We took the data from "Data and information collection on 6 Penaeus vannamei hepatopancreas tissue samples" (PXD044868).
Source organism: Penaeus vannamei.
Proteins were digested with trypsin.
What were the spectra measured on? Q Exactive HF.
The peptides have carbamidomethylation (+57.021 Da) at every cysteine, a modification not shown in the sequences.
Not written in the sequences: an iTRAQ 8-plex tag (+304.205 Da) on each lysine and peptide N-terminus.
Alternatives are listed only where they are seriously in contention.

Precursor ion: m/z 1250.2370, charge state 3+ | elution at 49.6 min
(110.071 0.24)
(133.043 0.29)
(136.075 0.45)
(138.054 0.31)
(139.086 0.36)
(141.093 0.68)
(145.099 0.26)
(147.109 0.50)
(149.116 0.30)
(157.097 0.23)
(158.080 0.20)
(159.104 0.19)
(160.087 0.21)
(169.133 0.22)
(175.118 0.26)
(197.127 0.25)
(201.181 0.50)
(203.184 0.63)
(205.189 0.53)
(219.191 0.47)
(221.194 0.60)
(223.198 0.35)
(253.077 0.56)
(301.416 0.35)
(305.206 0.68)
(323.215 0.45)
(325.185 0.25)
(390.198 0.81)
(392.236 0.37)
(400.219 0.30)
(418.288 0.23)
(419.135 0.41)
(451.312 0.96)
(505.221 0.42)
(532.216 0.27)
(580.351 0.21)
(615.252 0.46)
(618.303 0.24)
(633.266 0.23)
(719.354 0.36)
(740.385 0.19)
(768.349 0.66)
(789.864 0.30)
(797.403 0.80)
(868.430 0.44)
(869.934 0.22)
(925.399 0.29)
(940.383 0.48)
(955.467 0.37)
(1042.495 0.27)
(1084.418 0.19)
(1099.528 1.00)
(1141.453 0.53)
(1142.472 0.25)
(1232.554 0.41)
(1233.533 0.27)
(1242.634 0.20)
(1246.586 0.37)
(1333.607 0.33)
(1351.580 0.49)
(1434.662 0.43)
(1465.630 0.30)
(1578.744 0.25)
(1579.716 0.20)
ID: STCN[Deamidated]GDSGGPLNLNGMTYGITSFGSSAGCEK
Conf.: probable, 85%
Modifications: deamidation on N4; Calculated monoisotopic mass: 3747.7276 Da; Error: -10.2 ppm; Bonds covered: 17 of 30; Observed mass: 3747.689 Da; Order taken from the database: T2-N4, G5-D6, S7-G9, P10-L11, L13-I20
Ion assignments: 1099.53 y8, 451.31 y1, 390.20 y4-H2O²⁺, 797.40 y4, 305.21 cleaved tag, 768.35 b4, 1141.45 b9, 1351.58 b11, 940.38 b6, 136.08 Imm-Y, 868.43 y5, 1434.66 y11, 1246.59 y9, 955.47 y6, 392.24 b1, 1333.61 y10, 1465.63 b12, 133.04 Imm-C(cam), 1042.50 y7, 325.19 PLN internal, 580.35 y2, 740.39 y3